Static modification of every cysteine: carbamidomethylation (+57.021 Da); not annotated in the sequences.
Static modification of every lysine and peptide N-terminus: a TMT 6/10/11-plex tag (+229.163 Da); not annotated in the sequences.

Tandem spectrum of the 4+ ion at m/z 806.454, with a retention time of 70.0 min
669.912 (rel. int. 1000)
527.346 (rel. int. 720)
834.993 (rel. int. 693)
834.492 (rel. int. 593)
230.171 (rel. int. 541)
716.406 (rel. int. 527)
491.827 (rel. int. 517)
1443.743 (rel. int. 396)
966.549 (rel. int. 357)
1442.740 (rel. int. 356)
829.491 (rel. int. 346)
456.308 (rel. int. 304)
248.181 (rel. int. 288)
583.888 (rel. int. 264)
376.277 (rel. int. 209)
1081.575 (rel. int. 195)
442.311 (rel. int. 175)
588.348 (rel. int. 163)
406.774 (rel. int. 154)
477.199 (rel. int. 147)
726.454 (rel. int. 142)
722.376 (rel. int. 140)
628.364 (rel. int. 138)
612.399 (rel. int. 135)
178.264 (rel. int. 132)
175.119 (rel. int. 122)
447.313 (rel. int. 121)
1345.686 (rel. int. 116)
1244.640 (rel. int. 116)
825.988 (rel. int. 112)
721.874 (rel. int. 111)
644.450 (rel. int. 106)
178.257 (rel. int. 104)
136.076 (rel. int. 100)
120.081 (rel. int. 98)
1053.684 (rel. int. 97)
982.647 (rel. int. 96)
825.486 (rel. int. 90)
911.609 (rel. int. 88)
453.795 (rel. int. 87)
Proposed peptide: GKPAVAALGDLTDLPTYDHIQAALASR
Certainty: near certain
Chemical formula: C138[13C]8H238N36[15N]2O43
Calculated mass: 3221.7814 Da
Bonds covered: 19 of 26
Measured neutral mass: 3221.787 Da
Order not shown by the fragments: G1-K2, P3-A4, T12-D13, A22-S26
Matched peaks:
669.912: b(10)(2+)
527.346: b(7)(2+)
834.993: b(13)(2+) 13C
834.492: b(13)(2+)
230.171: intact tag
716.406: y(7)
491.827: b(6)(2+)
1443.743: y(13) 13C
966.549: y(9)
1442.740: y(13)
829.491: y(8)
456.308: b(5)(2+)
583.888: b(8)(2+)
1081.575: y(10)
588.348: y(6)
406.774: b(4)(2+)
477.199: internal PTYD
726.454: b(11)(2+)
722.376: y(13)(2+) 13C
612.399: b(9)(2+)
175.119: y(1)
1345.686: y(12)
1244.640: y(11)
825.988: b(13)-H2O(2+) 13C
721.874: y(13)(2+)
644.450: b(2)
136.076: immonium Y
1053.684: b(7)
982.647: b(6)
825.486: b(13)-H2O(2+)
911.609: b(5)

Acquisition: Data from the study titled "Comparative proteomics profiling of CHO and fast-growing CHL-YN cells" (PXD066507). In terms of species, the sample is from Cricetulus griseus. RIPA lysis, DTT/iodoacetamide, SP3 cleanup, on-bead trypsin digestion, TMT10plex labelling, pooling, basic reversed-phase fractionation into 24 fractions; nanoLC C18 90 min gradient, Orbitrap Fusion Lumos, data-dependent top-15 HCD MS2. Enzyme used for proteolysis: trypsin. The instrument in this experiment was Orbitrap Fusion Lumos; ions were fragmented by HCD.